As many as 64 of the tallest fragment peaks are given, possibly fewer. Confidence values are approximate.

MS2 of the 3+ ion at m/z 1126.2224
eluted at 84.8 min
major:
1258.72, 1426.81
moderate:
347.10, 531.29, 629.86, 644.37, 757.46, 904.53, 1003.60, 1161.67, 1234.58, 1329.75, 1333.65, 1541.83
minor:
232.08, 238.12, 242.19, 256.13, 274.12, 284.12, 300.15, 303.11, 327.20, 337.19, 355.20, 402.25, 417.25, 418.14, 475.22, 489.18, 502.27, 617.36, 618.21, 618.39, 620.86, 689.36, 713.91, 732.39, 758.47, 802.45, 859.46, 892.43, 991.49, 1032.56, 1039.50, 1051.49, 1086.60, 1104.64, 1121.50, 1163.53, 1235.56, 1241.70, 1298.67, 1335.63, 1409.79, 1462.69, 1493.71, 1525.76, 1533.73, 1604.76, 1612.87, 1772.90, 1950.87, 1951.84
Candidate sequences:
#1 IKFLDDC(cam)VGDAVEAAC(cam)ADPAPGTVFLLENLR (99%)
Elemental formula: C148H234N38O48S2 | Mass error: -0.8 ppm | Bond coverage: 24 of 30 | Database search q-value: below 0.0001 | Precursor neutral mass: 3375.645 Da | Stretches of unproven order: I1-K2, F3-D5, G9-D10, N29-R31
Ions assigned: y3 at 402.25, y4 at 531.29, y5 at 644.37, y6 at 757.46, y7 at 904.53, y8 at 1003.60, y9 at 1104.64, y10 at 1161.67, y11 at 1258.72, y11++ at 629.86, y12 at 1329.75, y13 at 1426.81, y13++ at 713.91, y14 at 1541.83, y15 at 1612.87, y16 at 1772.90, b2 at 242.19, b5 at 617.36, b6 at 732.39, b7 at 892.43, b8 at 991.49, b10 at 1163.53, b11 at 1234.58, b12 at 1333.65, b13 at 1462.69, b14 at 1533.73, b15 at 1604.76, b18 at 1950.87, y11-NH3 at 1241.70, y11-H2O++ at 620.86, y13-NH3 at 1409.79, AC(cam) internal at 232.08, PGT-H2O internal at 238.12, PGT internal at 256.13, ADP internal at 284.12, AVE internal at 300.15, AAC(cam) internal at 303.11, C(cam)AD internal at 347.10, PGTV internal at 355.20, AC(cam)AD internal at 418.14, PGTVF internal at 502.27

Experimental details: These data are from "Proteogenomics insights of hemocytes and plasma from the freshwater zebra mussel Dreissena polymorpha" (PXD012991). The sample was sourced from Dreissena polymorpha. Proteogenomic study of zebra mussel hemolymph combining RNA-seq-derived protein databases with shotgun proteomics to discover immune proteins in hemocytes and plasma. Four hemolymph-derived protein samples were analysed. The proteins underwent trypsin digestion. The measurements were made on Q Exactive.